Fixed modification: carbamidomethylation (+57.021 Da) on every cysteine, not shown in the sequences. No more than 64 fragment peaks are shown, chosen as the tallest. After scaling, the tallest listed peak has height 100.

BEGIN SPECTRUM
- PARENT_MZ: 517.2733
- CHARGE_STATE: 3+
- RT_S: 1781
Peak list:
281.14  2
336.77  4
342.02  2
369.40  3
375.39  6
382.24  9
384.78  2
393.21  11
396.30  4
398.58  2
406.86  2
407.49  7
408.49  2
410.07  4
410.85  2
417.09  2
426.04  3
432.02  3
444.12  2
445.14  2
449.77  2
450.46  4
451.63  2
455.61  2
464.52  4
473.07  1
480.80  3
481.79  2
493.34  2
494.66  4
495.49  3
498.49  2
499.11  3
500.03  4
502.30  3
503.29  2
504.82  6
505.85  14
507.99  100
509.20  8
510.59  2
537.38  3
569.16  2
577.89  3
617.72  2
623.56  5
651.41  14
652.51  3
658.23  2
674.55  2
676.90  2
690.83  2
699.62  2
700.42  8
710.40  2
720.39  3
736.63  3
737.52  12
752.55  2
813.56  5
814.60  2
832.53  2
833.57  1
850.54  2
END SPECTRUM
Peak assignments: 396.30 [y3 +NEK[+6.0201]], 623.56 [y5 +NL], 737.52 [y6 +N], 369.40 [y6(2+)], 850.54 [y7 +I], 537.38 [b5], 700.42 [b6 +Y], 813.56 [b7 +I], 577.89 [b10(2+) +NNL], 814.60 [b7+i]
Top candidate: ANHTIYINNLNEK[+6.0201] (near certain, 99%)
Chemical formula: C61[13C]6H106N20O22
Calculated monoisotopic mass: 1548.7992 Da
Mass error: -0.7 ppm
Cleavages seen: 5 of 12
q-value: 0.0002
Observed mass: 1548.798 Da
Order not shown by the fragments: A1-I5, N9-L10, N11-K13

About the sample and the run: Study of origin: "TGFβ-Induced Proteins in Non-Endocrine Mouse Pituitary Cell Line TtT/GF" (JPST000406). The sample analysed here came from Mus musculus. Sample details: strain: TtT/GF; material: cultured cells; silac mix: vehicle (light) and SB431542 TGFβ receptor I inhibitor (heavy); fraction: fraction 21. The peptides come from proteins digested with trypsin. The mass spectrometer used for acquisition was LTQ Orbitrap. Fragment m/z values are accurate only to about 0.5.